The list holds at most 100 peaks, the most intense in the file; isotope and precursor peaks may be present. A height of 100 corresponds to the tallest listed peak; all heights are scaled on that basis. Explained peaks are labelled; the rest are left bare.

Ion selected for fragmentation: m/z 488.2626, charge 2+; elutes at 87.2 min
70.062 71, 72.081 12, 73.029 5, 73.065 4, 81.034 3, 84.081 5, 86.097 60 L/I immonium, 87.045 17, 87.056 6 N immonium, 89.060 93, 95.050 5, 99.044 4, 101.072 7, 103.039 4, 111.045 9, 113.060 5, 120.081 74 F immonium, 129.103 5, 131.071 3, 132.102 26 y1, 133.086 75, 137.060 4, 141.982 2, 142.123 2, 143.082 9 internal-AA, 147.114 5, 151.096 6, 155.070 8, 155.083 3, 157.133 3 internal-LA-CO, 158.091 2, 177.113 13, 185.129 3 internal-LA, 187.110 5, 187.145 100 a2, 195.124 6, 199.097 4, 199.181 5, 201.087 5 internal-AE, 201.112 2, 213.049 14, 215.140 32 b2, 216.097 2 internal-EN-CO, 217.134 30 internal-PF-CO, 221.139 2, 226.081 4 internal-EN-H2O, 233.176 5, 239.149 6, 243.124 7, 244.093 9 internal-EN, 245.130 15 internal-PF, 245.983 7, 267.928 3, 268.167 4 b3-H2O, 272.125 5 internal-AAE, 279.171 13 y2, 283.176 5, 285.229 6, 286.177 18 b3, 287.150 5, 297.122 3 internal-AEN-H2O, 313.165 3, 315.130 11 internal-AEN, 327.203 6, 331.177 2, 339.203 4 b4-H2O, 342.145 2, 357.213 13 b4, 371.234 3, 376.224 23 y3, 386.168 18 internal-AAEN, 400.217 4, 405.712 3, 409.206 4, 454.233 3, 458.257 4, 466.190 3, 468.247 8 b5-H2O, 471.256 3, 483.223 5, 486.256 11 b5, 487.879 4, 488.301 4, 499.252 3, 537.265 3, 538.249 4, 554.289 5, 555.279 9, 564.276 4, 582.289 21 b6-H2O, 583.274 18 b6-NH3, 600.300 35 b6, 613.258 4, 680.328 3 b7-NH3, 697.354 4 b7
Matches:
1. TLAAENPFL (prob. 99%)
Modifications: none
Chemical formula: C45H70N10O14
Theoretical neutral mass: 974.5073 Da
Explained intensity: 52%
Cleavages seen: 7 of 8
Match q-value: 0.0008
From protein: Protein kinase C delta type (PRKCD, Q05655)
Protein's organism: Homo sapiens
Measured neutral mass: 974.511 Da

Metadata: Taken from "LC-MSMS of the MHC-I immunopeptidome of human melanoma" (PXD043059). The sample is from Homo sapiens. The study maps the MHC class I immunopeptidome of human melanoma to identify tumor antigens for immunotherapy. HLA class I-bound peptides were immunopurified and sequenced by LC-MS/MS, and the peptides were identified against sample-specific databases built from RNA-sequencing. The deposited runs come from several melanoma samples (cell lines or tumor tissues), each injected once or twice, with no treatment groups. Sample details: extract: MHC class I immunoprecipitated peptides. No protease was used to prepare these peptides. MS/MS acquired on orbitrap.